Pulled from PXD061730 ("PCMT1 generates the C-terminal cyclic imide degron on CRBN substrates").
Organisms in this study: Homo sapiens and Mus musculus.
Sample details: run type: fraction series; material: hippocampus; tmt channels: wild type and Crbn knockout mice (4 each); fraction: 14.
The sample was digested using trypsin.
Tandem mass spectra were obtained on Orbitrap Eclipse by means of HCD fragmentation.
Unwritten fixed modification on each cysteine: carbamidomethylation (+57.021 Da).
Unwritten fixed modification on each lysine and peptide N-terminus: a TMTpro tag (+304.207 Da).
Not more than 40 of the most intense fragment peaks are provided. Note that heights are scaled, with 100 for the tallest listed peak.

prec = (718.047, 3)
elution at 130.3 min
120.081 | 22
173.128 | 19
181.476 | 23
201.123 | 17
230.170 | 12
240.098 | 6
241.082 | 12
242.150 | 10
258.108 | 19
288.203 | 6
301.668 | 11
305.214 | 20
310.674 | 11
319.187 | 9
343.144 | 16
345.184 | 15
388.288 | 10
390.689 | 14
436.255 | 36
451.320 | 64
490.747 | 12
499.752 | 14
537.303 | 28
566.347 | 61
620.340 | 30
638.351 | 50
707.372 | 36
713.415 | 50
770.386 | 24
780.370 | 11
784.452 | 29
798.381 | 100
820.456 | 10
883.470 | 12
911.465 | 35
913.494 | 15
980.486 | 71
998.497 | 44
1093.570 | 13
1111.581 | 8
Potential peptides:
1. MTTCISLQEAFDK: 0.99
Chemical formula: C81[13C]14H156N18[15N]4O29S2; Calculated mass: 2151.1201 Da; Share of listed intensity explained: 79%; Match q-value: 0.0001; Measured neutral mass: 2151.119 Da; Residues the ladder does not order: none
Annotated peaks: 120.081 (Imm-F); 173.128 (int(IS-28)); 201.123 (int(IS)); 240.098 (int(QE-18)); 242.150 (int(LQ)); 258.108 (int(QE)); 305.214 (cleaved tag); 436.255 (b1); 451.320 (y1); 537.303 (b2); 566.347 (y2); 620.340 (b3-18); 638.351 (b3); 713.415 (y3); 770.386 (a4); 780.370 (b4-18); 784.452 (y4); 798.381 (b4); 883.470 (a5); 911.465 (b5); 913.494 (y5); 980.486 (b6-18); 998.497 (b6); 1093.570 (b7-18); 1111.581 (b7)